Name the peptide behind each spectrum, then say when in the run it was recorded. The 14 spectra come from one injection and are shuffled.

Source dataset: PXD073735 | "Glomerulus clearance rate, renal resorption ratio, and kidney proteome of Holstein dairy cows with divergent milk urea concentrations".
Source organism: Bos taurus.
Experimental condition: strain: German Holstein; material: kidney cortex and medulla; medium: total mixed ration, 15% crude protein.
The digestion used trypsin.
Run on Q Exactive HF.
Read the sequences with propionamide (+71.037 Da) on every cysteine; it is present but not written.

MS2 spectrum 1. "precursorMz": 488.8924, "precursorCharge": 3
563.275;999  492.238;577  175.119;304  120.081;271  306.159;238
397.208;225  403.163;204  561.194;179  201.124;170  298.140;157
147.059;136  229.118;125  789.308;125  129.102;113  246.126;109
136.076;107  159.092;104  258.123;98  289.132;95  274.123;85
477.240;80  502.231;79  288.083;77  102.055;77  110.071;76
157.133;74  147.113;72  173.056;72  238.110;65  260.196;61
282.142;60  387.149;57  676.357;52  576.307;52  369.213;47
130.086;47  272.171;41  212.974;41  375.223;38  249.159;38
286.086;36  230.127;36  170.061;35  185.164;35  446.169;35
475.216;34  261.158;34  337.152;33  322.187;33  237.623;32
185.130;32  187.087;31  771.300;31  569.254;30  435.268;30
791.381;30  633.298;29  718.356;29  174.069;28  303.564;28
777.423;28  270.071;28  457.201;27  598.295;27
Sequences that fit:
- VECVGDDIAWMR | 99%
Fragment annotation: y1 175.119, y2 306.159, y3 492.238, y4 563.275, y4++ 282.142, y5 676.357, y6 791.381, b2 229.118, b3 403.163, b4 502.231, b7 789.308, y2-NH3 289.132, y3-NH3 475.216, y3-NH3++ 238.110, b7-H2O 771.300, a2 201.124, int(IA-CO) 157.133, int(GD) 173.056, int(IA) 185.130, int(AW-CO) 230.127, int(CV-CO) 246.126, int(AW) 258.123, int(CV) 274.123, int(GDD) 288.083, int(VGDD) 387.149, int(CVGD) 446.169, imm. E 102.055, imm. W 159.092
Elution time: 59.9 minutes

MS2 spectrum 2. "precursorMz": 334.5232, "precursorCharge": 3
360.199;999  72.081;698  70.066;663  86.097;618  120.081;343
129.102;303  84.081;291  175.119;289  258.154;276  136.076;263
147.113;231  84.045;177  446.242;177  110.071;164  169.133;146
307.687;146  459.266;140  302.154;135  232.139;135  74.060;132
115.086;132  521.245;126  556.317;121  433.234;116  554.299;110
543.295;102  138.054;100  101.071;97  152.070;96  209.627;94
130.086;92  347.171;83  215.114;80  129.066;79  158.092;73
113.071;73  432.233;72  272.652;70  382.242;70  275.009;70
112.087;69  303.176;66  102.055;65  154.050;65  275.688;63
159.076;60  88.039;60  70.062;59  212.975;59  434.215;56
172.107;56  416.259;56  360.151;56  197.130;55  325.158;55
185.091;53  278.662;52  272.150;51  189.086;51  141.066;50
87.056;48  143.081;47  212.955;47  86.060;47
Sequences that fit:
- AM[Oxidation]KVPVGAGR | 99%
Fragment annotation: y1 175.119, y2 232.139, y3 303.176, y4 360.199, y5 459.266, y6 556.317, y6++ 278.662, b3 347.171, b4 446.242, b5 543.295, b5++ 272.150, y1-NH3 158.092, y2-NH3 215.114, b4-CH4SO 382.242, imm. P 70.066, imm. V 72.081, imm. K-NH3 84.081, imm. R-NH3 112.087
Elution time: 12.9 minutes

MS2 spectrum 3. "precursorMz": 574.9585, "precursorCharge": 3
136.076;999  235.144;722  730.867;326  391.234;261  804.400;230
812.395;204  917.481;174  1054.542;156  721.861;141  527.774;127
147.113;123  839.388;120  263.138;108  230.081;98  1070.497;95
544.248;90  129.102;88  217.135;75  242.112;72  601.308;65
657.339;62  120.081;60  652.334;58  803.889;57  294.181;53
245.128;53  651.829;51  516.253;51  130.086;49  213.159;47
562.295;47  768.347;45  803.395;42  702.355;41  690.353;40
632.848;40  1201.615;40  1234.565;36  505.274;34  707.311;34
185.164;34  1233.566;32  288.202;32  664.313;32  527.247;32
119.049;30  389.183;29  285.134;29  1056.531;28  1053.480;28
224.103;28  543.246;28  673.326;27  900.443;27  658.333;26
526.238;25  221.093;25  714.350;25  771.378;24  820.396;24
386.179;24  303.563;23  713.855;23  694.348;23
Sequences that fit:
- VYGTTFHINQGNPFK | 99%
Fragment annotation: y1 147.113, y2 294.181, y3 391.234, y4 505.274, y5 562.295, y6 690.353, y7 804.400, y8 917.481, y9 1054.542, y9++ 527.774, y10 1201.615, y10++ 601.308, y11++ 651.829, y12++ 702.355, y13++ 730.867, y14++ 812.395, b2 263.138, y1-H2O 129.102, y1-NH3 130.086, y6-NH3 673.326, y13-H2O++ 721.861, y14-H2O++ 803.395, y14-NH3++ 803.889, b2-H2O 245.128, a2 235.144, int(YG) 221.093, int(FH) 285.134, int(TFH) 386.179, imm. F 120.081, imm. Y 136.076, y11++ iso1 652.334
Elution time: 50.1 minutes

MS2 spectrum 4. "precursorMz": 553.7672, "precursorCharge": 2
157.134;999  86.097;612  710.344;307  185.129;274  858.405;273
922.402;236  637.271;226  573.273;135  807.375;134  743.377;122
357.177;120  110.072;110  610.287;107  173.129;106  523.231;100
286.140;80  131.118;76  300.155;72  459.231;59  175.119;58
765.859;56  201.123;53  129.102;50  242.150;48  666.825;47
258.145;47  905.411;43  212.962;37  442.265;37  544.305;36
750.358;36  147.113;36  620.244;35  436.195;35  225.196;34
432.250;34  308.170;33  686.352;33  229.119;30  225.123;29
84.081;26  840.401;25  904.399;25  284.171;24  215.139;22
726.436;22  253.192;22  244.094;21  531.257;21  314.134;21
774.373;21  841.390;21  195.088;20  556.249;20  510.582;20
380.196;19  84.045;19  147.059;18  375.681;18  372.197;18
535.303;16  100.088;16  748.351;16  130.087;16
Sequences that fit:
- AIDGLNSNM[Oxidation]R | 99%
Fragment annotation: y1 175.119, y3 436.195, y4 523.231, y5 637.271, y6 750.358, y6++ 375.681, y7 807.375, y8 922.402, b2 185.129, b3 300.155, b4 357.177, y3-CH4SO 372.197, y4-CH4SO 459.231, y5-CH4SO 573.273, y5-NH3 620.244, y7-CH4SO 743.377, y8-CH4SO 858.405, y8-H2O 904.399, a2 157.134, int(ID-CO) 201.123, int(ID) 229.119, int(IDG) 286.140, imm. L/I 86.097
Elution time: 23.8 minutes

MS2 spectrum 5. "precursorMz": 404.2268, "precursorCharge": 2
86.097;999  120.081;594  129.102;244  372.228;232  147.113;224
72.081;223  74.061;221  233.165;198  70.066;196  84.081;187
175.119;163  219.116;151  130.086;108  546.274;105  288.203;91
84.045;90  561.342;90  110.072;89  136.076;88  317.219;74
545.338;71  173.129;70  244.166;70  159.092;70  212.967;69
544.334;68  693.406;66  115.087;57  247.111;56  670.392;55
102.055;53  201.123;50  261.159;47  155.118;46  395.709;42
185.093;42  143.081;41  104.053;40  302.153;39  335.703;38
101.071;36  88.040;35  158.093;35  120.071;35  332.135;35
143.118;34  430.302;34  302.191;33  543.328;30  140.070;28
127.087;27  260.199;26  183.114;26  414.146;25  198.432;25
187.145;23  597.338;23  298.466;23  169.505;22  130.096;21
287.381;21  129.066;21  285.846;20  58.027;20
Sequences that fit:
- M[Oxidation]VMLGLK | 99%
Fragment annotation: y1 147.113, y2 260.199, y3 317.219, y4 430.302, y5 561.342, b2 247.111, y1-H2O 129.102, y1-NH3 130.086, b2-CH4SO 183.114, b6-CH4SO 597.338, a2 219.116, parent-CH4SO++ 372.228, parent-NH3++ 395.709, int(MLG) 302.153, imm. V 72.081, imm. K-NH3 84.081, imm. L/I 86.097, imm. M 104.053
Elution time: 39.6 minutes

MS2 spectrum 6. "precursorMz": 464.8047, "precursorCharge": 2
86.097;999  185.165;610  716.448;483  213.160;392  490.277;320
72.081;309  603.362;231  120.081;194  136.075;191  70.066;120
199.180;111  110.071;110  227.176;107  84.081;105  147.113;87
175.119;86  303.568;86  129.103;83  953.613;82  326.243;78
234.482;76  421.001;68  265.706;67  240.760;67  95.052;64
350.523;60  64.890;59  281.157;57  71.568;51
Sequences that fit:
- LVILMLAR | 95%
Fragment annotation: y1 175.119, y4 490.277, y5 603.362, y6 716.448, b2 213.160, b3 326.243, a2 185.165, int(IL-CO) 199.180, int(IL) 227.176, imm. V 72.081, imm. L/I 86.097
Elution time: 67.7 minutes

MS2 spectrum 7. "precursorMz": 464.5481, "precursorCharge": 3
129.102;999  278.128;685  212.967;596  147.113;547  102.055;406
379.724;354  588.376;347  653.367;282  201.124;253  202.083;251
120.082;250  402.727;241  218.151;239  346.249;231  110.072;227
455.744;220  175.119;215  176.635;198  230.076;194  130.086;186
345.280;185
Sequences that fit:
- NDGEGDSEEIKAK | 99%
Fragment annotation: y1 147.113, y2 218.151, y3 346.249, y5 588.376, y7++ 402.727, b2 230.076, y1-H2O 129.102, y1-NH3 130.086, y2-NH3 201.124, a2 202.083, imm. E 102.055
Elution time: 13.2 minutes

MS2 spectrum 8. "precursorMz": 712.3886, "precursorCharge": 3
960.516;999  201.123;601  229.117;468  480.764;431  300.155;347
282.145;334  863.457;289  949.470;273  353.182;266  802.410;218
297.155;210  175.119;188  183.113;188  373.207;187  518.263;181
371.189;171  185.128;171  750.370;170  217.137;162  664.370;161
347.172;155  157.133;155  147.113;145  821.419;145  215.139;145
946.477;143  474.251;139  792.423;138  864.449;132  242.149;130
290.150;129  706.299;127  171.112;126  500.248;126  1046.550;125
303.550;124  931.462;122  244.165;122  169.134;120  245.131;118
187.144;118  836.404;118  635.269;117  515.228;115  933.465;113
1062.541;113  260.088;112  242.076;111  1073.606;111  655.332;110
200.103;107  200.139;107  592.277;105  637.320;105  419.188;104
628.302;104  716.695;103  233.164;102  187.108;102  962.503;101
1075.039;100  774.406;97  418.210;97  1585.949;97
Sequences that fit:
- QALVQDFFLLPAQSMISVK | 99%
Fragment annotation: y1 147.113, y6 664.370, y7 792.423, y8 863.457, y9 960.516, y9++ 480.764, y10 1073.606, b2 200.103, b6 655.332, b7 802.410, b8 949.470, b9 1062.541, y4-NH3++ 215.139, y7-H2O 774.406, b6-H2O 637.320, b8-H2O 931.462, int(PAQ) 297.155, int(PAQSM) 515.228
Elution time: 83.0 minutes

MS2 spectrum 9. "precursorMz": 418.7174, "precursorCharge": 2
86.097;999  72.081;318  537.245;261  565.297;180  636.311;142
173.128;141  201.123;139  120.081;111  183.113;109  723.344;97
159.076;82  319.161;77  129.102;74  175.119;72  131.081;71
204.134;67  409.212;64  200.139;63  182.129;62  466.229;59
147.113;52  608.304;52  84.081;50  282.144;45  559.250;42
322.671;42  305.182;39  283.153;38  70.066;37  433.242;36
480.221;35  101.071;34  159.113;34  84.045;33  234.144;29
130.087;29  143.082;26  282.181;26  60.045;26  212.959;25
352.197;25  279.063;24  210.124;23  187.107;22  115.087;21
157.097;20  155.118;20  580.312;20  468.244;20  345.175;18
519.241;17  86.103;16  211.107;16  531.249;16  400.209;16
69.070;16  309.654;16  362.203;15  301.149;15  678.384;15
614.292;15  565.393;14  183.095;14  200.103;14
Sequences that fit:
- LSVGSSMR | 99%
Fragment annotation: y1 175.119, y4 480.221, y5 537.245, y6 636.311, y7 723.344, b2 201.123, y6-H2O++ 309.654, b2-H2O 183.113, b3-H2O 282.181, a2 173.128, int(VG-CO) 129.102, int(VG) 157.097, int(SV-CO) 159.113, int(SV) 187.107, imm. S 60.045, imm. V 72.081, imm. L/I 86.097
Another precursor seems to contribute: SAIPYGTK/2 at m/z 418.73, with y1 147.113, b2 159.076, y3 305.182, y4 468.244, y5 565.297, y6 678.384
Elution time: 24.5 minutes

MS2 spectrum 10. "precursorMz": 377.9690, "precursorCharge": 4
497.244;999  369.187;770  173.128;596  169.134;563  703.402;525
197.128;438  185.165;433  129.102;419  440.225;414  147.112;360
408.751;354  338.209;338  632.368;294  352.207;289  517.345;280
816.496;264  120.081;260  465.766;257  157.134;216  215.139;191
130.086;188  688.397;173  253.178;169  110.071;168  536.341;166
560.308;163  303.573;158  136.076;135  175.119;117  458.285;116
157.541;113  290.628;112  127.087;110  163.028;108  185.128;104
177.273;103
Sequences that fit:
- RPDAGPVLADTLRK | 99%
Fragment annotation: y1 147.112, y4 517.345, y5 632.368, y6 703.402, y6++ 352.207, y7 816.496, y7++ 408.751, y8++ 458.285, y9+++ 338.209, b3 369.187, b4 440.225, b5 497.244, y1-H2O 129.102, y1-NH3 130.086, int(LA-CO) 157.134, int(PV-CO) 169.134, int(LA) 185.128, int(PV) 197.128, int(TL) 215.139
Elution time: 35.1 minutes

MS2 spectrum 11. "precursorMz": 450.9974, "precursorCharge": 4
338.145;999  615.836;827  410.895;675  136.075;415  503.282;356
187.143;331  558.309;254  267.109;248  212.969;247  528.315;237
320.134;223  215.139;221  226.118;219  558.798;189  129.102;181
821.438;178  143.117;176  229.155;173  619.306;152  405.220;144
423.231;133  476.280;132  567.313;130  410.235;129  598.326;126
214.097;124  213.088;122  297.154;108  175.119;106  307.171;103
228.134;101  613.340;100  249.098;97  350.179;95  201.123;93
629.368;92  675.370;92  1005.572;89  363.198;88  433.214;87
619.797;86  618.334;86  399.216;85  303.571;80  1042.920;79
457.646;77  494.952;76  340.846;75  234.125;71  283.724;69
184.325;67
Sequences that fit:
- GGLETLPQALHAHLTSR | 99%
Fragment annotation: y1 175.119, y3 363.198, y4 476.280, y5 613.340, y5++ 307.171, y7 821.438, y9++ 503.282, y10++ 567.313, y11++ 615.836, y11+++ 410.895, b3 228.134, y10-H2O++ 558.309, y10-NH3++ 558.798, int(PQA) 297.154, int(AHLT) 423.231, int(PQALHA) 618.334
Elution time: 55.3 minutes

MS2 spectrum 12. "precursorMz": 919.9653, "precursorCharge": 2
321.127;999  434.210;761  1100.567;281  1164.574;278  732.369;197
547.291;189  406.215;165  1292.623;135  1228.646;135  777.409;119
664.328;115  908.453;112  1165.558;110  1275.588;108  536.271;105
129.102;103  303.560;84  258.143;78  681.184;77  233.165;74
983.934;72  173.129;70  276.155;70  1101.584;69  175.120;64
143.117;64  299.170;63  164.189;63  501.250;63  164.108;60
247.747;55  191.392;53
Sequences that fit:
- [Acetyl]-MFLLQGAQMLQM[Oxidation]LEK | 99%
Fragment annotation: y2 276.155, y4 536.271, y5 664.328, y6 777.409, y7 908.453, y10 1164.574, y11 1292.623, b2 321.127, b3 434.210, b4 547.291, b6 732.369, y1-H2O 129.102, y2-H2O 258.143, y10-CH4SO 1100.567, y11-NH3 1275.588, a3 406.215, int(LQG) 299.170
Elution time: 88.6 minutes

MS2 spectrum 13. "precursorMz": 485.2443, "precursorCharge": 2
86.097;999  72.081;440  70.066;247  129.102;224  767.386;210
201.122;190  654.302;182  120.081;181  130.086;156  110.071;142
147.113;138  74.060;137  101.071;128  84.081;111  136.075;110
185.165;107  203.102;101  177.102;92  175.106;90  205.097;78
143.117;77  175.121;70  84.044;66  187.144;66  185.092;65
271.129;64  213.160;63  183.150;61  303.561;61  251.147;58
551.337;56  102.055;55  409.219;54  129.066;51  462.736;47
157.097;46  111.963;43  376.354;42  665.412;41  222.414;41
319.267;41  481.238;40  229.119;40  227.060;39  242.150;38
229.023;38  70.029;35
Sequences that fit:
- TTLNMSFR | 98%
Fragment annotation: y1 175.121, y3 409.219, y5 654.302, y6 767.386, b2 203.102, b2-H2O 185.092, a1 74.060, a2 175.106, imm. L/I 86.097, imm. F 120.081
Elution time: 42.0 minutes

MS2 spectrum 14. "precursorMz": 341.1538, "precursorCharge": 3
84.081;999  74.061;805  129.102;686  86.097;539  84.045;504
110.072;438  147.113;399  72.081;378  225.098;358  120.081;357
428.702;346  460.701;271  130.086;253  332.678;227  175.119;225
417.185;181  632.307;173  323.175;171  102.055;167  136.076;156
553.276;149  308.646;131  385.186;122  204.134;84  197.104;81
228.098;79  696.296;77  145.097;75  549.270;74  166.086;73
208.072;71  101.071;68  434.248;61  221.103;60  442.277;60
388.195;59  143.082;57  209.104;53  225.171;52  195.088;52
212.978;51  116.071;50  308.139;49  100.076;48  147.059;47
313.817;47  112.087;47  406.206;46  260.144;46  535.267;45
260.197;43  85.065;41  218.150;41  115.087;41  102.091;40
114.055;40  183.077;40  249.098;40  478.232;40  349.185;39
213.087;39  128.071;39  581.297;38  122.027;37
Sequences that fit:
- TSHM[Oxidation]DCIK | 99%
Fragment annotation: y1 147.113, y1++ 74.061, y2 260.197, y3 434.248, y4 549.270, y6++ 417.185, y7++ 460.701, y1-H2O 129.102, y1-NH3 130.086, y5-CH4SO 632.307, y6-CH4SO++ 385.186, y7-CH4SO++ 428.702, b3-H2O 308.139, imm. K-NH3 84.081, imm. L/I 86.097, imm. H 110.072
Elution time: 8.4 minutes